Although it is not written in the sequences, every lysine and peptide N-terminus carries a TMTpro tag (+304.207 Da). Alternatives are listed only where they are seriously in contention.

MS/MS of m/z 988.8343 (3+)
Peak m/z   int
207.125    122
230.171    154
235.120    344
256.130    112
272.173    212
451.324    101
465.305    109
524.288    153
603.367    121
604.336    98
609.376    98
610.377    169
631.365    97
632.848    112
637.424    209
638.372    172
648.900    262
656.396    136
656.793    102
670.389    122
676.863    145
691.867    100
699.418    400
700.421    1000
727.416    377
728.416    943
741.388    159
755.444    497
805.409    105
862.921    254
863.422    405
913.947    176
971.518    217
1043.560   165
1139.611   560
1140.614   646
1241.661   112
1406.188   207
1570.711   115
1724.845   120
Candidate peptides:
* RASETLSGTGSEEDTPASEPTTALPR, fairly high, 90%
PTMs: only the fixed ones | Molecular formula: C116[13C]7H203N33[15N]2O49 | Monoisotopic mass: 2963.4644 Da | Precursor error: +5.6 ppm | Share of listed intensity explained: 34% | Protein match: Tau-tubulin kinase 1 (Ttbk1, Q6PCN3) | Residues: 1112-1137 | Species: Mus musculus
Assigned peaks: internal PAS at 256.13 | y2 at 272.17 | b9²⁺ at 604.34 | b10²⁺ at 632.85 | y7 at 755.44 | b13²⁺ at 805.41 | b14²⁺ at 862.92 | b14²⁺ iso1 at 863.42 | y9 at 971.52 | y11 at 1139.61 | y11 iso1 at 1140.61 | b14 at 1724.85

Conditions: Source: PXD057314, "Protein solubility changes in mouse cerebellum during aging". Origin (species): Mus musculus. The study examines how protein solubility in mouse cerebellum changes with age, profiling soluble and insoluble (insolubilome) tissue fractions. Samples were pooled in one 18-plex TMT set, and each run is one basic pH reverse phase fraction of that pooled mix. The sample: run type: fraction series; material: cerebellum; fraction: 30. The protease used was trypsin. For these measurements the instrument was Orbitrap Exploris 480 and fragmentation was done by HCD.